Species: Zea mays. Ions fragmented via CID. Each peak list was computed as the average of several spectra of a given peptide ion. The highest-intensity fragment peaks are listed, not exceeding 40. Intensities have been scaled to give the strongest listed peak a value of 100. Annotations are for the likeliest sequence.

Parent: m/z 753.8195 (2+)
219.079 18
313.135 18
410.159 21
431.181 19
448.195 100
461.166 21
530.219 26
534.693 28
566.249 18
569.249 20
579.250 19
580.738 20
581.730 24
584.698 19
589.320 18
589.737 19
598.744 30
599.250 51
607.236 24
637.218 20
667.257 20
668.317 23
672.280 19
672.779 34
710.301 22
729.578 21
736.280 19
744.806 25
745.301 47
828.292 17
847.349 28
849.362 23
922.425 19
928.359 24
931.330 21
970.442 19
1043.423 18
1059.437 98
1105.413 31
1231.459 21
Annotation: b3 448.195; y9 1059.437; parent-17^2 745.301; y10^2 598.744; y7 847.349; y9^2 530.219; parent-18^2 744.806; b10-18^2 607.236; b7 928.359; y6 710.301; b10 1231.459; y10-18^2 589.737; y5 579.250; y11^2 672.280; internal-MS 219.079
Candidate: YFHPDHMSSEEK
Confidence: 0.99
PTMs: none; Formula: C66H91N17O22S; Monoisotopic mass: 1505.6245 Da; Order not shown by the fragments: P4-D5, S8-E10, E11-K12